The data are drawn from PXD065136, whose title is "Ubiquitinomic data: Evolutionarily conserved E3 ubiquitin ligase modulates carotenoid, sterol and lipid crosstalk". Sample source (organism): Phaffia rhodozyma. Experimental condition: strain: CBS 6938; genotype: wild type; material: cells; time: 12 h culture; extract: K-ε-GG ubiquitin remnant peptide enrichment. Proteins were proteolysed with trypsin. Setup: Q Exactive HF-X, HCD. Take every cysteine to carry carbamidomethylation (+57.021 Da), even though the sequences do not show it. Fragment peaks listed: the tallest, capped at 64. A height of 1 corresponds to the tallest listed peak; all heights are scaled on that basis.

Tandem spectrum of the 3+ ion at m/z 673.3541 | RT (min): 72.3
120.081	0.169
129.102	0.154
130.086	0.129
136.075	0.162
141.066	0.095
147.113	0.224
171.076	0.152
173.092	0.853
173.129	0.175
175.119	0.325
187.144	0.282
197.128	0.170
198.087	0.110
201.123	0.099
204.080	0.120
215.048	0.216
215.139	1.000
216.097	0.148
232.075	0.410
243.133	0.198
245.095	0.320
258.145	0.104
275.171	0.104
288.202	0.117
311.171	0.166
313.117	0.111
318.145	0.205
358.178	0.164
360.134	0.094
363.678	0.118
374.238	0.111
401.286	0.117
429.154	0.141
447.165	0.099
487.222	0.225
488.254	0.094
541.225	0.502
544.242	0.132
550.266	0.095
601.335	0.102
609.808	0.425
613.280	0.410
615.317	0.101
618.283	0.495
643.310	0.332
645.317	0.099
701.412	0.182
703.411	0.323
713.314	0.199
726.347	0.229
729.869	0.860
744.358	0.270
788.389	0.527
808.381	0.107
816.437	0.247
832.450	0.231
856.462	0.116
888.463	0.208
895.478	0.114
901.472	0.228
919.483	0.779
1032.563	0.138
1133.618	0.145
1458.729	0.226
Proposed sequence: EIPM(+15.99)LEGVTISESK(+114.04)VQK
Confidence: near certain, 99%
Alternative assignments: none in contention
Mods: oxidation on M4 and a diglycine remnant of ubiquitin on K14
Elemental formula: C86H148N22O31S
Monoisotopic mass: 2017.0402 Da
Share of listed intensity explained: 33%
Cleavages seen: 10 of 16
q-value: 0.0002
Protein match: Alpha-1,3-glucosyltransferase (A0A0F7SYB2)
Location: 744-760
Labelled peaks:
y1-H2O	129.102
y1-NH3	130.086
y1	147.113
a2	215.139
b2	243.133
y2-NH3	258.145
y2	275.171
int(IPM(+15.99))	358.178
y3	374.238
b4	487.222
int(PM(+15.99)LEG)	544.242
int(PM(+15.99)LEGV)	643.310
y5	703.411
y6	832.450
y15-CH4SO++	856.462
y15++	888.463
y7-H2O	901.472
y7	919.483
y8	1032.563
y9	1133.618